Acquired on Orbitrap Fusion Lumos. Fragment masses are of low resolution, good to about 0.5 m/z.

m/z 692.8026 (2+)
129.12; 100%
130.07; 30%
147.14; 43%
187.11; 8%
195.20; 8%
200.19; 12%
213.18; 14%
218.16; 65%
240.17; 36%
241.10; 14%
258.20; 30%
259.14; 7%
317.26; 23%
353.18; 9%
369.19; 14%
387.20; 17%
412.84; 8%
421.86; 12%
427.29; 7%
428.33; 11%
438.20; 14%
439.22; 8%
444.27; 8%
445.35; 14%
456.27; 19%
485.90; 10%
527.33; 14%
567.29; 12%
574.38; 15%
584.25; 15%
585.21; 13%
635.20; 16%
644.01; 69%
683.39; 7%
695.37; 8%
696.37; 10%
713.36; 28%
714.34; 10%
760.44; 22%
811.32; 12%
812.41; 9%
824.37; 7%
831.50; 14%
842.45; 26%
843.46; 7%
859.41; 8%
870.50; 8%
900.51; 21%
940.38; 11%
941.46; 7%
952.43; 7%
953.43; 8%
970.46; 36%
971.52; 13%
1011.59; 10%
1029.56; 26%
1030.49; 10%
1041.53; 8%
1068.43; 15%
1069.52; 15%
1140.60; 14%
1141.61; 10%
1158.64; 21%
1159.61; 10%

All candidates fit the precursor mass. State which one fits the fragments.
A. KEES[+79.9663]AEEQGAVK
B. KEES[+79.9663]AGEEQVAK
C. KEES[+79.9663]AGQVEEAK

Which one? B, KEES[+79.9663]AGEEQVAK. Matched b and y fragment ions: 8 for A, 13 for B and 7 for C.

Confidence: confident, 99%
Fragment annotation:
147.14  y1
218.16  y2
317.26  y3
445.35  y4
574.38  y5
760.44  y7
831.50  y8
258.20  b2
387.20  b3
811.32  b7
940.38  b8
1068.43  b9
129.12  y1-H2O
200.19  y2-H2O
427.29  y4-H2O
428.33  y4-NH3
900.51  y9-H3PO4
1029.56  y10-H3PO4
1158.64  y11-H3PO4
240.17  b2-H2O
369.19  b3-H2O
456.27  b4-H3PO4
527.33  b5-H3PO4
713.36  b7-H3PO4
842.45  b8-H3PO4
421.86  b8-H3PO4++
970.46  b9-H3PO4
485.90  b9-H3PO4++
1140.60  b11-H3PO4
584.25  b6-H3PO4 or b10++
644.01  precursor-H3PO4++
714.34  b7-H3PO4 isotope
843.46  b8-H3PO4 isotope
941.46  b8 isotope
971.52  b9-H3PO4 isotope
1030.49  y10-H3PO4 isotope
1141.61  b11-H3PO4 isotope
1159.61  y11-H3PO4 isotope